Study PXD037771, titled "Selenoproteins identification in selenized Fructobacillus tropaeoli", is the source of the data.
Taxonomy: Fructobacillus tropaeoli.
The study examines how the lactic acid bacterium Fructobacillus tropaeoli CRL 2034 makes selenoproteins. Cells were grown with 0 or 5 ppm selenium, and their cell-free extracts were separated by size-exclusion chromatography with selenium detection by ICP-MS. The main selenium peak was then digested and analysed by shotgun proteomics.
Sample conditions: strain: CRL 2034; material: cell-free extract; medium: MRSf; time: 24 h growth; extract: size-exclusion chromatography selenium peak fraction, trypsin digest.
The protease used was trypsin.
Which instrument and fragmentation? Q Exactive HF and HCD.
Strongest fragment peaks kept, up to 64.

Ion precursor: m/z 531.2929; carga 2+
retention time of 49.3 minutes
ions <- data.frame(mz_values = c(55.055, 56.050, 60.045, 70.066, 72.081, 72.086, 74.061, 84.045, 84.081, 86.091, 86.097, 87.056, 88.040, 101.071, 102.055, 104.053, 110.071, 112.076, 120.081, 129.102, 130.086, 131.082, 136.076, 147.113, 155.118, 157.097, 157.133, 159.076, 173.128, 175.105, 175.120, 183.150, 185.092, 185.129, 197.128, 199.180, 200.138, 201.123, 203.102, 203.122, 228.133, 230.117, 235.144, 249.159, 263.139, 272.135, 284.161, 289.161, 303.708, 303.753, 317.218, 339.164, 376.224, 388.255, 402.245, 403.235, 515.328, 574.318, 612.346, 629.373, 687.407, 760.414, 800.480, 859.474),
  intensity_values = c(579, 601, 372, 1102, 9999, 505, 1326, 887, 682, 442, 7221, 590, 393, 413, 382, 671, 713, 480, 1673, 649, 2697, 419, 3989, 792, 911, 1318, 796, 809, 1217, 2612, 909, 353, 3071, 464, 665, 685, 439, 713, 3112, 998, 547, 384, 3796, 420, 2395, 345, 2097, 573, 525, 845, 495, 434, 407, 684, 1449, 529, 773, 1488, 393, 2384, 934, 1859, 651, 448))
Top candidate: TTVMNLLNR (confident)
Modifications: none | Intensity explained: 52% | Backbone bonds with an ion: 7 of 8 | Observed mass: 1060.571 Da | Residues the ladder does not order: none
Peak annotations:
175.120 → y1
289.161 → y2
402.245 → y3
515.328 → y4
629.373 → y5
760.414 → y6
859.474 → y7
203.102 → b2
272.135 → y2-NH3
612.346 → y5-NH3
185.092 → b2-H2O
284.161 → b3-H2O
74.061 → a1
175.105 → a2
173.128 → int TV-CO
200.138 → int NL-CO
201.123 → int TV
228.133 → int NL
72.081 → V immonium
86.097 → L/I immonium
87.056 → N immonium
104.053 → M immonium
Probable co-eluting peptide: VYLIGEAGLK (2+), giving y1 147.113, b2 263.139, y3 317.218, b3 376.224, y4 388.255, y6 574.318, y8 800.480